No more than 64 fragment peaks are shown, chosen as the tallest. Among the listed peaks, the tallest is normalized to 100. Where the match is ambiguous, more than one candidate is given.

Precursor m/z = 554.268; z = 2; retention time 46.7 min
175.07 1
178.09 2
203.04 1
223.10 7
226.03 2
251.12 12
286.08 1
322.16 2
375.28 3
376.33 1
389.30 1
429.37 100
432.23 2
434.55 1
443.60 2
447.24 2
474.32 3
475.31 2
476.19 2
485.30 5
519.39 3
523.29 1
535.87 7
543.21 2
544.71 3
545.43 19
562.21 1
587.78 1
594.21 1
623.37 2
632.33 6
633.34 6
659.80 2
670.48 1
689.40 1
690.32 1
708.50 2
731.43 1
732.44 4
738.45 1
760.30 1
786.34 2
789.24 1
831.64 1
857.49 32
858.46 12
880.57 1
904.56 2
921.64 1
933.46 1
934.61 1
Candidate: YSPQFYFR, firm, 99%
Chemical formula: C55H70N12O13
Calculated mass: 1106.5185 Da
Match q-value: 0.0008
Protein match: Elongation factor Tu (tuf, U1G9Y4)
Protein's organism: Cutibacterium granulosum
Observed mass: 1106.521 Da
Cleavage: one end was not made by the enzyme
Order not fixed by the main ion series: Y1-S2, P3-Q4, F7-R8
Peak labels:
m/z 485.30: y3
m/z 632.33: y4
m/z 857.49: y6
m/z 429.37: y6²⁺
m/z 251.12: b2
m/z 786.34: b6
m/z 223.10: a2
m/z 545.43: parent-H2O²⁺
m/z 858.46: y6 M+1

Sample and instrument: The sample is from Cutibacterium granulosum DSM 20700. For digestion, trypsin was used. Spectra were recorded on Orbitrap Fusion Lumos using CID fragmentation. Fragment m/z values are accurate only to about 0.5.